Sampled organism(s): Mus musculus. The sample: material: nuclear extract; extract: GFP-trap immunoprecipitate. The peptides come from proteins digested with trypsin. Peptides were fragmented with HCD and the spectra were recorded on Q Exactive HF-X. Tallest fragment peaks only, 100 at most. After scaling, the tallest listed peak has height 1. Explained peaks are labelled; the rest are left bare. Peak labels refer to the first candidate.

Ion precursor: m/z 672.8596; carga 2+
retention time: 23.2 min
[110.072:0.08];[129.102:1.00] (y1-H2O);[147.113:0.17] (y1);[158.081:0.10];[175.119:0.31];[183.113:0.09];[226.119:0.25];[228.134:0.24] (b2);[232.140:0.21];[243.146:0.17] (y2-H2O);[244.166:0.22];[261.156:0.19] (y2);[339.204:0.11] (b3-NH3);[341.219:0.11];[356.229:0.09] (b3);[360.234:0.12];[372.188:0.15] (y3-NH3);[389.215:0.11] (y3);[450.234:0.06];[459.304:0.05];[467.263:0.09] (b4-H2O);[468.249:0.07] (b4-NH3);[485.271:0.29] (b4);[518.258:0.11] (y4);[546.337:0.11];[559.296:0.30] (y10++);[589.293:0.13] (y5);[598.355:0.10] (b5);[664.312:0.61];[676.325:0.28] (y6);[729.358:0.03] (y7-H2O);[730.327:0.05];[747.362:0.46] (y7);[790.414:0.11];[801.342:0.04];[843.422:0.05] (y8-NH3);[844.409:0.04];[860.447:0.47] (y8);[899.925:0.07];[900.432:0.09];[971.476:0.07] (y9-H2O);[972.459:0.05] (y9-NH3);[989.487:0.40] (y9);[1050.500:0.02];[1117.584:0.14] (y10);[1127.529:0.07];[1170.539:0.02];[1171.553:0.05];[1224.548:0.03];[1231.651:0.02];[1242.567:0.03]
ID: LNKELASAEQNK - 99%
Calculated monoisotopic mass: 1343.7045 Da | Error: +0.1 ppm | Intensity explained: 64% | Bond coverage: 10 of 11 | Protein's organism: Mus musculus | Observed mass: 1343.705 Da | Residues whose order the peaks leave open: L1-N2